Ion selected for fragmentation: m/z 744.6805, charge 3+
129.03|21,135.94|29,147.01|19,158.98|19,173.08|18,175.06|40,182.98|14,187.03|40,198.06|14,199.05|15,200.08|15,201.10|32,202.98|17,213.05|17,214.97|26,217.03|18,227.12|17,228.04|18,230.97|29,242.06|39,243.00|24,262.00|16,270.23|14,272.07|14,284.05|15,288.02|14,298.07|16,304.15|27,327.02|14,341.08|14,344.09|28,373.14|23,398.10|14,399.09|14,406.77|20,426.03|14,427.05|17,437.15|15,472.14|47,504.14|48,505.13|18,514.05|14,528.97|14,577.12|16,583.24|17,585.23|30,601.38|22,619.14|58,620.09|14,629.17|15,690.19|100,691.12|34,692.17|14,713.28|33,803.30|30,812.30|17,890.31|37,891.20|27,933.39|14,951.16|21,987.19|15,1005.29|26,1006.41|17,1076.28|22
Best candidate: N[Deamidated]DLQLQVQSEADSLADAEER
Confidence in the match: strong
Elemental formula: C90H146N26O40
Error: +0.3 ppm
Share of listed intensity explained: 49%
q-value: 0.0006
Protein match: Myosin-8 (MYH8, P13535)
Organism: Homo sapiens
Order not shown by the fragments: N1-D2, Q8-E10
Fragment matches:
129.03|21 = unknown,135.94|29 = unknown,147.01|19 = unknown,158.98|19 = unknown,173.08|18 = unknown,175.06|40 = y1,182.98|14 = unknown,187.03|40 = unknown,198.06|14 = unknown,199.05|15 = unknown,200.08|15 = unknown,201.10|32 = unknown,202.98|17 = a2,213.05|17 = unknown,214.97|26 = unknown,217.03|18 = y3²⁺,227.12|17 = unknown,228.04|18 = unknown,230.97|29 = b2,242.06|39 = unknown,243.00|24 = unknown,262.00|16 = unknown,270.23|14 = unknown,272.07|14 = unknown,284.05|15 = unknown,288.02|14 = unknown,298.07|16 = unknown,304.15|27 = y2,327.02|14 = b3-NH3,341.08|14 = unknown,344.09|28 = b3,373.14|23 = unknown,398.10|14 = unknown,399.09|14 = unknown,406.77|20 = unknown,426.03|14 = unknown,427.05|17 = unknown,437.15|15 = unknown,472.14|47 = b4,504.14|48 = y4,505.13|18 = y4 iso1,514.05|14 = unknown,528.97|14 = unknown,577.12|16 = unknown,583.24|17 = unknown,585.23|30 = b5,601.38|22 = unknown,619.14|58 = y5,620.09|14 = y5 iso1,629.17|15 = unknown,690.19|100 = y6,691.12|34 = y6 iso1,692.17|14 = unknown,713.28|33 = b6,803.30|30 = y7,812.30|17 = b7,890.31|37 = y8,891.20|27 = y8 iso1,933.39|14 = unknown,951.16|21 = unknown,987.19|15 = unknown,1005.29|26 = y9,1006.41|17 = y9 iso1,1076.28|22 = y10

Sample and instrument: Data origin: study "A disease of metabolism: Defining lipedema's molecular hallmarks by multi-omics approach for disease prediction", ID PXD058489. Sample origin: Homo sapiens. Sample conditions: run type: fraction series; material: subcutaneous adipose tissue; fraction: gel slice 1. Proteolytic enzyme: trypsin. Measurements were performed with Orbitrap Fusion Lumos as the instrument. Fragment masses are of low resolution, good to about 0.5 m/z.